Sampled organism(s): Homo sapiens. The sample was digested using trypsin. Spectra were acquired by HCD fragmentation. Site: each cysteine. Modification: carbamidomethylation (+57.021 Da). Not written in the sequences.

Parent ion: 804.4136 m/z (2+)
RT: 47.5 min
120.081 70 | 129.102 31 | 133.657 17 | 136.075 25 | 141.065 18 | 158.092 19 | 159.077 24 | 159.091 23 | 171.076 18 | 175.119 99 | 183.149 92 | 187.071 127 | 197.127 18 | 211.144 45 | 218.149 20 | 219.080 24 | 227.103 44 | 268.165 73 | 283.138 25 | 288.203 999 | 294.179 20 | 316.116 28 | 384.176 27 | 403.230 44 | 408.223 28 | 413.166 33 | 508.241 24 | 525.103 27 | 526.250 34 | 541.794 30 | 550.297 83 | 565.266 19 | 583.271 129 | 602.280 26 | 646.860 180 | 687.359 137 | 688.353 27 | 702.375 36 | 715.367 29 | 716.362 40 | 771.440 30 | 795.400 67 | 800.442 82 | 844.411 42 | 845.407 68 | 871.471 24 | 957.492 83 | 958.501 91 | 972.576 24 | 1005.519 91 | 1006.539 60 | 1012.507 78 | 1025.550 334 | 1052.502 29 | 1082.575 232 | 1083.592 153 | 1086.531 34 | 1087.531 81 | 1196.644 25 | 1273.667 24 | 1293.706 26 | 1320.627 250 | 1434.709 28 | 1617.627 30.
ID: GQ(+0.98)EPLGPGALHFDLR [99%]
Mods: deamidation on Q2
Elemental formula: C72H110N20O22
Monoisotopic mass: 1606.8104 Da
Backbone bonds with an ion: 12 of 14
From protein: Ribosome quality control complex subunit TCF25 (TCF25, Q9BQ70)
Residues: 15-29
Protein's organism: Homo sapiens
Residues the ladder does not order: G1-Q2, P7-G8
Peak assignments:
mz,ion
120.081,immonium F
158.092,y1-NH3
159.077,a2
175.119,y1
183.149,int. PL-CO
187.071,b2
211.144,int. PL
227.103,int. EP
268.165,int. PLG
283.138,int. GPGA
288.203,y2
316.116,b3
403.230,y3
413.166,b4
508.241,b5-H2O
526.250,b5
541.794,y10++
550.297,y4
565.266,b6-H2O
583.271,b6
646.860,y12++
687.359,y5
702.375,y13-H2O++
795.400,precursor-H2O++
800.442,y6
871.471,y7
1025.550,y9
1082.575,y10
1320.627,b13